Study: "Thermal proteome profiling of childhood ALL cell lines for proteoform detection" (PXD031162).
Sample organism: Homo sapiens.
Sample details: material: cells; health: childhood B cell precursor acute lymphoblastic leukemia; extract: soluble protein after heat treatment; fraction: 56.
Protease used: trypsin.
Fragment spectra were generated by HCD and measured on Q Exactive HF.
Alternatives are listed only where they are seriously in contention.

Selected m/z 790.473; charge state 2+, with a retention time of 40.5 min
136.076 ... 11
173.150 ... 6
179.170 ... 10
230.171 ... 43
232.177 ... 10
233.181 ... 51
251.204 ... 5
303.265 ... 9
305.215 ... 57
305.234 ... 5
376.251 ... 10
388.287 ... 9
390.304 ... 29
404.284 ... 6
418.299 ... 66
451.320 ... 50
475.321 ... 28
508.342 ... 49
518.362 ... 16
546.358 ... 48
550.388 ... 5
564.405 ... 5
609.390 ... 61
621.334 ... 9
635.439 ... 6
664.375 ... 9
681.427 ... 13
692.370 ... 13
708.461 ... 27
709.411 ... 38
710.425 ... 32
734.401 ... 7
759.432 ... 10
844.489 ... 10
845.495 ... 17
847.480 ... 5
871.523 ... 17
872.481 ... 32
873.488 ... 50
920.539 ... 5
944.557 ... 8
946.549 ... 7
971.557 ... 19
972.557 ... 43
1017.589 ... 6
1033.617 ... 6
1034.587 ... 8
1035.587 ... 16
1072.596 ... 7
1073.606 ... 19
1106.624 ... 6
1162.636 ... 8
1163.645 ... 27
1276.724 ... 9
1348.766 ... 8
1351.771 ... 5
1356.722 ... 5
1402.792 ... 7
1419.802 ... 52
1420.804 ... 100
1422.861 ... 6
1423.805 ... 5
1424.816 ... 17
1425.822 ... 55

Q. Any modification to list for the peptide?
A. Yes - a TMTpro tag on the N-terminus and a TMTpro tag on K9.

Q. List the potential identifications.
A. [+304.2071]-LGAYYVTGK[+304.2071] (high)

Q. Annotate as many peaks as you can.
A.
ion	m/z
y1	451.320
y2	508.342
y3	609.390
y4	708.461
y5	871.523
y6	1034.587
y8	1162.636
b1	418.299
b2	475.321
b3	546.358
b5	872.481
b6	971.557
b7	1072.596
a1	390.304
a3	518.362
a5	844.489
immonium Y	136.076
tag ion	305.215

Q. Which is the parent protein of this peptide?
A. Cytochrome c oxidase assembly factor 7 (COA7, Q96BR5), residues 74 to 82.

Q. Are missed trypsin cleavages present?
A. The peptide contains none.